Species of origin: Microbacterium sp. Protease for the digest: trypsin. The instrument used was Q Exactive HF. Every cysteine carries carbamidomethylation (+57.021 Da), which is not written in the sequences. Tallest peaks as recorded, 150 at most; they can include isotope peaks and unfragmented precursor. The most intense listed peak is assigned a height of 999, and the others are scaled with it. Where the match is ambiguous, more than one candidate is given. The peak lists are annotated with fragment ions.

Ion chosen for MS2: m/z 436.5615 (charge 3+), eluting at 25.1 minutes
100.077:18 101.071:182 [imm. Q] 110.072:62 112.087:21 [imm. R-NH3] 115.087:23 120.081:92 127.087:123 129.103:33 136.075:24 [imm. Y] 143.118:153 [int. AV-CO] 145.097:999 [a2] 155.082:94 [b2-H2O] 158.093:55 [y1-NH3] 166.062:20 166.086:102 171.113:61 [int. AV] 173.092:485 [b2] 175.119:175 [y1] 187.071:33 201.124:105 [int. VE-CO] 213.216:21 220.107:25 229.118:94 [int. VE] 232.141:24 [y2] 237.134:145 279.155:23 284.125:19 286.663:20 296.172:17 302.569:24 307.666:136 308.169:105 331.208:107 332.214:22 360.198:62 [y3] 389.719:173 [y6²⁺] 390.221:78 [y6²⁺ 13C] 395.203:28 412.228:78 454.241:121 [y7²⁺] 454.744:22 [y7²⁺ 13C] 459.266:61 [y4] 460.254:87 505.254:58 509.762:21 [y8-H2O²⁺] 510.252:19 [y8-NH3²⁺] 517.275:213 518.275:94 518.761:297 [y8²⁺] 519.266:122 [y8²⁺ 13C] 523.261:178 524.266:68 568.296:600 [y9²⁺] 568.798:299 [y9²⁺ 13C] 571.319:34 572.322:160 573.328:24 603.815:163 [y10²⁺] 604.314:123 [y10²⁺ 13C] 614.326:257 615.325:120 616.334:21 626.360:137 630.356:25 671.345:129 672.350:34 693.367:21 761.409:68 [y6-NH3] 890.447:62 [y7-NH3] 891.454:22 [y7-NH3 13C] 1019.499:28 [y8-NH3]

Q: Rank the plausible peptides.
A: TAVEEYRVQGR
Reliability: very high, 99%
Probably co-isolated: VHASQLGPGEGVR/3 at m/z 436.23, with 237.134 (b2); 308.169 (b3); 331.208 (y3); 395.203 (b4); 460.254 (y4); 517.275 (y5); 523.261 (b5); 614.326 (y6); 671.345 (y7); 693.367 (b7)